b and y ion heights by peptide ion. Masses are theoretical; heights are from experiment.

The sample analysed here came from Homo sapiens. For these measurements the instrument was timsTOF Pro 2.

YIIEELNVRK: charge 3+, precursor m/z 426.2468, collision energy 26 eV
277.155(54) [b2] / 315.208(59) [y5++] / 402.282(52) [y3] / 444.251(66) [y7++] / 500.793(43) [y8++] /
516.325(60) [y4] / 557.335(100) [y9++] / 629.409(48) [y5] / 758.452(55) [y6] / 887.495(95) [y7] /
1000.579(29) [y8]

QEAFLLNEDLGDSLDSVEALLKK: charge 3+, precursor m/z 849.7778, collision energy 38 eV
258.108(25) [b2] / 329.146(11) [b3] / 388.292(32) [y3] / 444.282(39) [y8++] / 476.214(17) [b4] /
501.795(9) [y9++] / 558.337(26) [y10++] / 572.413(26) [y5] / 589.298(43) [b5] / 601.853(37) [y11++] /
687.877(36) [y13++] / 701.456(45) [y6] / 702.382(33) [b6] / 744.419(30) [y14++] / 800.524(19) [y7] /
816.425(14) [b7] / 866.454(32) [y16++] / 887.556(25) [y8] / 923.476(72) [y17++] / 980.018(100) [y18++] /
1002.583(11) [y9] / 1036.560(39) [y19++] / 1060.495(26) [b9] / 1110.094(34) [y20++] / 1115.667(21) [y10] /
1145.612(47) [y21++] / 1173.579(6) [b10] / 1202.699(22) [y11] / 1374.747(17) [y13] / 1487.832(23) [y14]

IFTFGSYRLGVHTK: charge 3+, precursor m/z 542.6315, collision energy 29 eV
248.160(96) [y2] / 362.207(71) [b3] / 385.219(52) [y3] / 530.799(62) [y9++] / 543.293(100) [b9++] /
559.309(71) [y10++] / 566.297(92) [b5] / 621.338(55) [b11++] / 632.844(80) [y11++] / 683.367(74) [y12++] /
756.902(81) [y13++] / 810.494(60) [y7] / 972.494(41) [b8] / 1117.611(41) [y10] / 1365.727(28) [y12]

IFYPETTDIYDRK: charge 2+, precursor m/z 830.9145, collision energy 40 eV
261.160(100) [b2] / 303.214(34) [y2] / 424.223(25) [b3] / 581.304(25) [y4] / 650.318(27) [b5] /
694.388(24) [y5] / 809.415(24) [y6] / 910.463(28) [y7] / 1011.511(18) [y8] / 1080.525(23) [b9] /
1140.553(27) [y9] / 1237.606(38) [y10] / 1243.588(23) [b10] / 1400.669(23) [y11] / 1547.738(12) [y12]

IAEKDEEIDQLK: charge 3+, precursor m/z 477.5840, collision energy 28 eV
388.255(51) [y3] / 442.266(32) [b4] / 503.282(55) [y4] / 557.293(40) [b5] / 559.290(81) [y9++] /
586.278(31) [b10++] / 616.366(40) [y5] / 623.812(95) [y10++] / 659.330(100) [y11++] / 686.336(24) [b6] /
745.409(41) [y6] / 815.378(34) [b7] / 874.452(36) [y7] / 989.479(66) [y8] / 1117.573(27) [y9] /
1171.548(49) [b10] / 1246.616(31) [y10]

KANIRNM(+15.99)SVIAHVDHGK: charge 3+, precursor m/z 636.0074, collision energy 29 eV
341.193(55) [y3] / 422.727(100) [b7++] / 438.738(83) [y8++] / 456.220(80) [y4] / 466.243(75) [b8++] /
515.777(76) [b9++] / 572.319(59) [b10++] / 607.837(83) [b11++] / 676.367(67) [b12++] / 692.347(47) [y6] /
725.901(52) [b13++] / 740.378(78) [y13++] / 763.385(48) [y7] / 783.414(51) [b14++] / 851.944(52) [b15++] /
876.469(48) [y8] / 880.455(69) [b16++] / 889.460(59) [y16++] / 1030.546(26) [b9]

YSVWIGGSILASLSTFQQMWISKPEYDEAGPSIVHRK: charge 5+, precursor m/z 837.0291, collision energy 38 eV
251.103(62) [b2] / 440.273(86) [y3] / 539.341(100) [y4] / 649.334(45) [b5] / 652.425(25) [y5] /
706.356(22) [b6] / 763.377(37) [b7] / 850.409(33) [b8] / 893.532(37) [y8] / 906.966(67) [y16++] /
963.493(41) [b9] / 963.508(23) [y17++] / 964.569(35) [y9] / 1076.578(52) [b10] / 1323.660(77) [y22++]

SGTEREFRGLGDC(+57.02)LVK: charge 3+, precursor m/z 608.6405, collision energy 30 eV
246.108(8) [b3] / 482.236(11) [b8++] / 519.296(21) [y4] / 531.252(20) [b5] / 567.289(17) [b10++] /
582.813(44) [y10++] / 595.799(13) [b11++] / 634.323(10) [y5] / 653.313(42) [b12++] / 660.295(12) [b6] /
691.344(21) [y6] / 725.385(12) [y12++] / 733.328(35) [b13++] / 789.870(100) [b14++] / 789.906(1) [y13++] /
804.428(6) [y7] / 807.363(10) [b7] / 839.404(28) [b15++] / 840.430(46) [y14++] / 861.450(10) [y8] /
868.941(16) [y15++]

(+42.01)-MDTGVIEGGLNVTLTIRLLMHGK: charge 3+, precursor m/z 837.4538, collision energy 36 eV
390.133(68) [b3] / 447.154(65) [b4] / 534.821(62) [y9++] / 546.223(56) [b5] / 659.307(56) [b6] /
788.349(16) [b7] / 804.985(70) [y14++] / 833.495(72) [y15++] / 862.006(63) [y16++] / 926.527(60) [y17++] /
983.069(100) [y18++] / 1061.114(65) [y20++] / 1068.635(50) [y9] / 1169.152(55) [y22++]

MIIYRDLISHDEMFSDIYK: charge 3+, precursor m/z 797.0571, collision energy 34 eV
245.132(53) [b2] / 310.176(75) [y2] / 358.216(88) [b3] / 423.260(80) [y3] / 625.319(55) [y5] /
642.782(69) [y10++] / 677.380(7) [b5] / 679.350(78) [b11++] / 686.298(89) [y11++] / 742.840(29) [y12++] /
743.872(64) [b12++] / 772.388(51) [y6] / 792.407(36) [b6] / 799.382(91) [y13++] / 809.392(60) [b13++] /
903.428(44) [y7] / 905.491(100) [b7] / 926.442(76) [b15++] / 983.956(74) [b16++] / 1016.478(71) [y16++] /
1018.575(34) [b8] / 1032.471(14) [y8] / 1040.498(45) [b17++] / 1073.020(57) [y17++] / 1105.607(60) [b9] /
1129.562(33) [y18++] / 1147.498(53) [y9] / 1284.557(14) [y10]

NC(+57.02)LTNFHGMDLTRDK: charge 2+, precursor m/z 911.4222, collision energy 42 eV
275.081(50) [b2] / 418.241(78) [y3] / 489.213(100) [b4] / 519.289(56) [y4] / 603.255(34) [b5] /
632.373(46) [y5] / 747.400(25) [y6] / 750.324(37) [b6] / 878.440(27) [y7] / 887.383(25) [b7] /
935.461(29) [y8] / 944.404(42) [b8] / 1072.520(40) [y9] / 1190.472(30) [b10] / 1219.589(27) [y10] /
1333.632(45) [y11] / 1434.679(17) [y12]